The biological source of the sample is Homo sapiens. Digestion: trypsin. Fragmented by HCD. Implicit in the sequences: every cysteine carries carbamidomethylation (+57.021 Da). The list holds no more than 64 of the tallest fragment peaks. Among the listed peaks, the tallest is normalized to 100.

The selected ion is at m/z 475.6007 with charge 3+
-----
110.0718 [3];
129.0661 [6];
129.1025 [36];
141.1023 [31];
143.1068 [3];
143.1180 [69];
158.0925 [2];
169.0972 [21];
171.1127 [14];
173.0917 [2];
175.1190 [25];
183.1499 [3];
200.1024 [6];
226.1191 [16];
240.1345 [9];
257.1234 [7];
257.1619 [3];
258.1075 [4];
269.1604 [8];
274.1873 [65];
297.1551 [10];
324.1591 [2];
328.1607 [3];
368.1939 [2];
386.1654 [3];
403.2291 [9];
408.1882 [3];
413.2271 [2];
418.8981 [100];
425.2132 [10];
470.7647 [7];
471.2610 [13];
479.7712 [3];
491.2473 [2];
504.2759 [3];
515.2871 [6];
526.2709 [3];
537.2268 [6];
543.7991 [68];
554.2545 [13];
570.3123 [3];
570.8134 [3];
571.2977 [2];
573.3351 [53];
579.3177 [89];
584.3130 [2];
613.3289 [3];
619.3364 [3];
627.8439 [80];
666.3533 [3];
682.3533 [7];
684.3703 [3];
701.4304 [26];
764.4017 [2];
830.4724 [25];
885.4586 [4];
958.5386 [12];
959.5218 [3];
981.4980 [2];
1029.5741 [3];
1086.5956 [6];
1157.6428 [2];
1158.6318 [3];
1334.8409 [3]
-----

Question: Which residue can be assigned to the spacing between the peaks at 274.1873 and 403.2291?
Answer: Gap: 129.0418 | Match: glutamate (E) | Residue mass: 129.0426

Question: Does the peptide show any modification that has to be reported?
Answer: No, there is none to report.

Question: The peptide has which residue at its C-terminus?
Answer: R, arginine.

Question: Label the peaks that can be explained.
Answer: 418.8981 = y(12)^3+, 579.3177 = y(11)^2+, 627.8439 = y(12)^2+, 143.1180 = a(2), 543.7991 = y(10)^2+, 274.1873 = y(2), 573.3351 = y(5), 141.1023 = int(PA-28), 701.4304 = y(6), 175.1190 = y(1), 830.4724 = y(7), 169.0972 = int(PA), 226.1191 = int(PAG), 171.1127 = b(2), 554.2545 = int(PAGAQE), 471.2610 = y(8)-17^2+, 958.5386 = y(8), 297.1551 = int(PAGA), 425.2132 = int(PAGAQ), 403.2291 = y(3), 470.7647 = y(8)-18^2+, 257.1234 = int(GAQ), 200.1024 = int(AQ), 129.0661 = int(AG), 1086.5956 = y(10), 515.2871 = y(9)^2+, 258.1075 = int(QE), 328.1607 = int(AGAQ), 619.3364 = y(12)-17^2+, 570.8134 = y(11)-18^2+ isotope, 257.1619 = y(2)-17, 570.3123 = y(11)-18^2+, 386.1654 = int(GAQE), 479.7712 = y(8)^2+, 1029.5741 = y(9), 158.0925 = y(1)-17

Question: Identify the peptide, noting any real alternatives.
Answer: GLPAGAQEKVAEVR (confidence 0.99)